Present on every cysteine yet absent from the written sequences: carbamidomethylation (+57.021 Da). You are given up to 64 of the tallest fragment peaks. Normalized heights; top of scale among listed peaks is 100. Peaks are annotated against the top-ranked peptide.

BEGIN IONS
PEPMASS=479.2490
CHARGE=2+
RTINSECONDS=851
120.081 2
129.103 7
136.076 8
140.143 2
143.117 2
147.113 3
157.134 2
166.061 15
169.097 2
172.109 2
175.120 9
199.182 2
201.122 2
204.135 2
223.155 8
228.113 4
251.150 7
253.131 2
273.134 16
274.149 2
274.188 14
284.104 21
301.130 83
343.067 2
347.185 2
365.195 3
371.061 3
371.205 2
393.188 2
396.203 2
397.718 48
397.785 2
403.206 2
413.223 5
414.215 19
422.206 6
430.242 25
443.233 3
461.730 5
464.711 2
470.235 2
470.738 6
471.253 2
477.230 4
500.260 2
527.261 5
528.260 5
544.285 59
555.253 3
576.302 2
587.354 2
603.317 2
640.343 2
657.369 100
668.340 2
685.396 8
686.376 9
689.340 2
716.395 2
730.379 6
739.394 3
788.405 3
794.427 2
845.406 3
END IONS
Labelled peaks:
y6: 657.369
b2: 301.130
y5: 544.285
y7++: 397.718
y4: 430.242
b3: 414.215
a2: 273.134
y1: 175.120
int(HI-CO): 223.155
immonium Y: 136.076
int(HI): 251.150
prec-NH3++: 470.738
b4: 528.260
y5-NH3: 527.261
int(HIN): 365.195
y7: 794.427
a4: 500.260
y6-NH3: 640.343
b3-H2O: 396.203
Rank 1: YHINPTGR [0.98]
Molecular formula: C42H64N14O12
Theoretical neutral mass: 956.4828 Da
Mass error: +0.7 ppm
Intensity explained: 70%
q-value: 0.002
Order not fixed by the main ion series: P5-G7

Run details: Protease: trypsin. Instrument used: LTQ Orbitrap Elite. Fragmentation used: HCD.